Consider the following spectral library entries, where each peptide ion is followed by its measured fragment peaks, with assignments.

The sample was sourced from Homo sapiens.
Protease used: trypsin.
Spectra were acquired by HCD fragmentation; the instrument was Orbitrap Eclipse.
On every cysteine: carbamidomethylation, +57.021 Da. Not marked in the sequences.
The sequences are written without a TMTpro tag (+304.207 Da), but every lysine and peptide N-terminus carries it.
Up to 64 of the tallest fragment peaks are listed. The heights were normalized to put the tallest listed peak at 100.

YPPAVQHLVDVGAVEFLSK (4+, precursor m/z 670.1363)
181.613 -- 100
451.320 -- 96 "y1"
689.398 -- 75
534.795 -- 61
639.864 -- 53
120.081 -- 51 "immonium F"
538.352 -- 46 "y2"
181.607 -- 46
564.404 -- 46
738.932 -- 34
549.307 -- 28 "b7++"
826.459 -- 27 "b13++"
705.429 -- 25
136.076 -- 24 "immonium Y"
790.940 -- 24 "b12++"
470.274 -- 21
812.467 -- 20
583.322 -- 19
1068.581 -- 18
675.400 -- 17
712.896 -- 16 "b10++"
960.546 -- 16 "b6"
468.278 -- 15 "b1"
655.383 -- 15 "b9++"
940.512 -- 14 "b15++"
634.392 -- 13 "a3"
149.242 -- 13
520.797 -- 13
456.277 -- 12
112.501 -- 12
112.568 -- 12
748.431 -- 11
180.584 -- 11
118.663 -- 11
125.404 -- 11
158.814 -- 11
118.717 -- 11
125.345 -- 10
125.366 -- 10
112.503 -- 10
651.436 -- 10 "y3"
125.408 -- 10
169.121 -- 10
180.589 -- 9
118.721 -- 9
605.851 -- 9 "b8++"
158.715 -- 9
112.516 -- 9
710.367 -- 9
230.170 -- 9
125.348 -- 9
112.554 -- 9
763.431 -- 9
125.444 -- 9
118.682 -- 9
219.149 -- 9
112.551 -- 8
1856.119 -- 8
125.449 -- 8
112.518 -- 8
149.169 -- 8
140.526 -- 8
211.144 -- 8
118.665 -- 8
How sure: 0.99

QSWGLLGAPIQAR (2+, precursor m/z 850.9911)
181.611 -- 100
750.465 -- 71
1545.845 -- 67
288.202 -- 59
1540.830 -- 48
453.734 -- 46
305.213 -- 43 "whole tag"
451.318 -- 37
1539.824 -- 36
951.507 -- 34
1543.844 -- 33
230.169 -- 30
1268.706 -- 29 "y12"
404.281 -- 28
175.118 -- 26 "y1"
995.596 -- 26 "y10"
510.778 -- 22
433.271 -- 21 "b1"
876.485 -- 21 "b5"
632.392 -- 19
510.276 -- 19
1542.833 -- 18
233.179 -- 18
418.297 -- 18
712.407 -- 18 "y7"
584.349 -- 17 "y5"
1181.675 -- 14 "y11"
110.071 -- 13
339.201 -- 13 "int PIQ"
1117.630 -- 13 "b8"
136.075 -- 12
120.080 -- 12
496.781 -- 12
560.309 -- 11
818.943 -- 11
732.455 -- 11
1283.623 -- 10
376.286 -- 10
706.381 -- 10 "b3"
1471.797 -- 10
567.322 -- 9 "y5-NH3"
825.490 -- 9 "y8"
520.302 -- 9 "b2"
989.573 -- 8 "b6"
1046.590 -- 8 "b7"
517.366 -- 8
763.402 -- 8 "b4"
159.091 -- 8 "immonium W"
183.148 -- 8
388.286 -- 8
1525.804 -- 8
637.381 -- 7
938.578 -- 7 "y9"
907.515 -- 7
1522.803 -- 7
112.077 -- 7
559.809 -- 7
248.193 -- 7
124.873 -- 6
347.188 -- 6
1396.762 -- 6
390.302 -- 6
434.256 -- 6
523.320 -- 6
How sure: 0.99

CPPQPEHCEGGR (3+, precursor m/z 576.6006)
465.243 -- 100 "b1"
941.384 -- 61 "y8"
181.609 -- 37
715.291 -- 18 "y6"
578.233 -- 17 "y5"
212.138 -- 14
358.150 -- 13 "y6++"
281.651 -- 12
1052.417 -- 10 "y9-NH3"
289.161 -- 9 "y3"
632.278 -- 9 "y11++"
471.197 -- 8 "y8++"
374.234 -- 8
570.925 -- 7 "p-NH3+++"
118.568 -- 7
181.615 -- 7
233.126 -- 7
1263.548 -- 7 "y11"
112.410 -- 6
193.000 -- 6
437.247 -- 6 "a1"
1166.499 -- 6 "y10"
125.230 -- 6
140.440 -- 6
236.147 -- 5
125.246 -- 5
110.071 -- 5 "immonium H"
844.333 -- 5 "y7"
125.269 -- 5
316.180 -- 5
118.554 -- 5
158.543 -- 5
464.242 -- 5
140.418 -- 5
149.051 -- 5
125.272 -- 5
180.333 -- 5
149.104 -- 5
168.957 -- 5
112.397 -- 5
168.937 -- 5
158.561 -- 5
140.461 -- 5
118.588 -- 5
787.405 -- 4 "b4"
222.648 -- 4
118.600 -- 4
305.214 -- 4 "whole tag"
240.149 -- 4
118.605 -- 4
118.654 -- 4
112.490 -- 4
323.170 -- 4 "int PPQ"
112.445 -- 4
140.413 -- 4
778.042 -- 4
193.067 -- 4
322.240 -- 4
676.114 -- 4
149.080 -- 4
168.908 -- 4
207.104 -- 4
118.571 -- 4
140.490 -- 4
How sure: 0.99